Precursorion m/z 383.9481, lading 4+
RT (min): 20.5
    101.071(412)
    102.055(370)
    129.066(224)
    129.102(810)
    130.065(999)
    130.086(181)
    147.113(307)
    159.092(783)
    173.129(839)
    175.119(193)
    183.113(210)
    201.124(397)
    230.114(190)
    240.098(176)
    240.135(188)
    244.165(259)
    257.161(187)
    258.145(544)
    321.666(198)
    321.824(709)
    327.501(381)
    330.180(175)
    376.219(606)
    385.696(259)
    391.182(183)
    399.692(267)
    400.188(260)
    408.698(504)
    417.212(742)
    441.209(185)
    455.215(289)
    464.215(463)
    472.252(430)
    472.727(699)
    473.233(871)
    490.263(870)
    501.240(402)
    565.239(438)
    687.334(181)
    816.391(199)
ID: KKDEWEQVNTQK
Assignment confidence: confident, 99%
Not ruled out: none
Calculated mass: 1531.7631 Da
Error: +0.1 ppm
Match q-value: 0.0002
Taxon: Toxoplasma gondii
Measured neutral mass: 1531.763 Da
Assigned peaks: 101.071 [imm. Q]; 102.055 [imm. E]; 129.102 [b(2)^2+]; 130.086 [y(1)-NH3]; 147.113 [y(1)]; 159.092 [imm. W]; 230.114 [TQ internal]; 257.161 [y(2)-H2O]; 258.145 [y(2)-NH3]; 376.219 [y(3)]; 399.692 [b(6)-H2O^2+]; 400.188 [b(6)-NH3^2+]; 408.698 [b(6)^2+]; 464.215 [b(7)-NH3^2+]; 472.252 [y(4)-H2O]; 472.727 [b(7)^2+]; 473.233 [y(4)-NH3]; 490.263 [y(4)]; 816.391 [b(6)]

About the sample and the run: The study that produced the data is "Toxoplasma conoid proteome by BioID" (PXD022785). The sample originates from Toxoplasma gondii RH. The study sought to identify conoid-associated proteins in Toxoplasma gondii tachyzoites by proximity biotinylation (BioID). Three apical bait proteins (SAS6L, RNG2, MORN3) were fused to the biotin ligase BirA*, and streptavidin-enriched proteins were compared with those from the untagged parental line by label-free spectral counting. Experimental condition: strain: RH Δku80 TATi; material: tachyzoites; treatment: biotin; dose: 150 µM; time: 24 h; medium: ED1 medium in human foreskin fibroblasts; extract: streptavidin pulldown. Proteins were subjected to digestion with trypsin. Spectra from Q Exactive.